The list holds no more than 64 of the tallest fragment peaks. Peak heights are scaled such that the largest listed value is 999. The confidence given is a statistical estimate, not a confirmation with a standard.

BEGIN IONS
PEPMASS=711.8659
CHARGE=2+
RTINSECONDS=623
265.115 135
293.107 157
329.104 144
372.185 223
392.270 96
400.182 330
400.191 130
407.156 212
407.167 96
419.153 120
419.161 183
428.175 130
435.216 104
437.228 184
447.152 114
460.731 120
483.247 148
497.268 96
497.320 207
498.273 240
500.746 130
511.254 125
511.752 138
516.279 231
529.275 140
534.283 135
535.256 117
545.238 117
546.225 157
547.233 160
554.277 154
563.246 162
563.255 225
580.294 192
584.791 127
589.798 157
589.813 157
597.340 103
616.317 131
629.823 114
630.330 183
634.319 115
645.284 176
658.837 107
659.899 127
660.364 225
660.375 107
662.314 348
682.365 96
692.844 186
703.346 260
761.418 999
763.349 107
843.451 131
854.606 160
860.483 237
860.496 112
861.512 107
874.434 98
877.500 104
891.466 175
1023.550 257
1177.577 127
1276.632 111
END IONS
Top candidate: VGNEYVTKGQTVQ
Reliability: confident, 99%
Mods: none
Molecular formula: C61H99N17O22
Monoisotopic mass: 1421.7151 Da
Precursor error: +1.5 ppm
Matched intensity: 47%
Bonds covered: 7 of 12
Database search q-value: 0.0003
Fragment annotation: 660.364 (y6); 761.418 (y7); 860.483 (y8); 1023.550 (y9); 400.182 (b4); 563.246 (b5); 662.314 (b6); 763.349 (b7); 891.466 (b8); 1177.577 (b11); 1276.632 (b12); 843.451 (y8-NH3); 545.238 (b5-H2O); 546.225 (b5-NH3); 645.284 (b6-NH3); 874.434 (b8-NH3); 437.228 (b8-H2O²⁺); 580.294 (b11-H2O²⁺); 629.823 (b12-H2O²⁺); 372.185 (a4); 634.319 (a6); 703.346 (p-NH3²⁺); 407.156 (internal NEY)

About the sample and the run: Derived from Mus musculus. Experimental condition: material: muscle; extract: endogenous peptide extract. The workflow contained no protease digestion step. Recorded on timsTOF HT.